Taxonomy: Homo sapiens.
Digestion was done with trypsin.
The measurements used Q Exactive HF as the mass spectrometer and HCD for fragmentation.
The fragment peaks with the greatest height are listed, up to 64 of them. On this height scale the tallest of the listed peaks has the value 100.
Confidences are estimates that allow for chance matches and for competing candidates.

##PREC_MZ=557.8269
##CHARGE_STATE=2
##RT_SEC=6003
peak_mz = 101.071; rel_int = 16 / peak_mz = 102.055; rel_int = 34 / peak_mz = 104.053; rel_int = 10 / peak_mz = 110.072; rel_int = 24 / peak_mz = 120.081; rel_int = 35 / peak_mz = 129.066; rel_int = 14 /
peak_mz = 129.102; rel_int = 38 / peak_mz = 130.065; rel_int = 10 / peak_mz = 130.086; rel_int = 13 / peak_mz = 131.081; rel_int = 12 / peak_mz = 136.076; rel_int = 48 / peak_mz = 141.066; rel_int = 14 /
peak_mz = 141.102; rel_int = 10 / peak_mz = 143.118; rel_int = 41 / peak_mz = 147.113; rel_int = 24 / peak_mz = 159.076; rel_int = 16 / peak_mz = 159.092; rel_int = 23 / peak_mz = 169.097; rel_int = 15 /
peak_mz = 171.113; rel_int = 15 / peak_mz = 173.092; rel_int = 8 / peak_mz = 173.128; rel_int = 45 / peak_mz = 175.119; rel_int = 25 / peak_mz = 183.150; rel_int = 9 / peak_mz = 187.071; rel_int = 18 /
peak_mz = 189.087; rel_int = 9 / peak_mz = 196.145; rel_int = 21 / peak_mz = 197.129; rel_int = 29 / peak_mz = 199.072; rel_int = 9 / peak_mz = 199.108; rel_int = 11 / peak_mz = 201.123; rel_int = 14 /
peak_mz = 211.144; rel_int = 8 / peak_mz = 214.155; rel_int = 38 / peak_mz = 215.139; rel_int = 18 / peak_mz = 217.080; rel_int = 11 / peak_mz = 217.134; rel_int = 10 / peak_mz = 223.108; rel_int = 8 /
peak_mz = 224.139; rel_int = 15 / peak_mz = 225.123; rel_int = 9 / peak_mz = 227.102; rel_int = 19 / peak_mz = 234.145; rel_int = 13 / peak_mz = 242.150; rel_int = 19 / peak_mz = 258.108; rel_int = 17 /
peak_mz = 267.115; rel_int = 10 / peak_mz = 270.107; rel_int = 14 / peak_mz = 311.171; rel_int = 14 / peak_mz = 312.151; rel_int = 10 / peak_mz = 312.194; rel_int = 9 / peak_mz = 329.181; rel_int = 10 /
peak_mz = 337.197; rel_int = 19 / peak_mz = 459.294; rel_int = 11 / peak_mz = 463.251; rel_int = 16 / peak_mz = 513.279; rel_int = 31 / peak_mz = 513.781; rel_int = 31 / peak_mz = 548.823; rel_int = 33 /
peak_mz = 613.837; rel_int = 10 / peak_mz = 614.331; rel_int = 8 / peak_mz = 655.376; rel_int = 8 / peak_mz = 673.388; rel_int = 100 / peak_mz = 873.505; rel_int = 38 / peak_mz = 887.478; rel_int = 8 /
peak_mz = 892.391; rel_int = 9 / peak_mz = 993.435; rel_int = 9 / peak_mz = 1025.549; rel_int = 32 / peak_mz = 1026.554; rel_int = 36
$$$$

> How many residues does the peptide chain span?
It has 10 residues.

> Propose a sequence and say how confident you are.
QLSLPLTQSK - 0.99

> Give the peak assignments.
[(101.071, "a1+"), (129.102, "y1-H2O+"), (130.086, "y1-NH3+"), (147.113, "y1+"), (214.155, "a2+"), (224.139, "b2-H2O+"), (225.123, "b2-NH3+"), (234.145, "y2+"), (242.150, "b2+"), (311.171, "b3-H2O+"), (312.194, "int. PLT"), (329.181, "b3+"), (337.197, "y6++"), (463.251, "y4+"), (548.823, "precursor-H2O++"), (655.376, "y6-H2O+"), (673.388, "y6+"), (873.505, "y8+")]

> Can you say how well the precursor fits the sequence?
The deviation from the calculated m/z of 557.8270 is -0.1 ppm.

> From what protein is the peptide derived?
Myotubularin-related protein 12 (MTMR12, Q9C0I1), residues 562 to 571.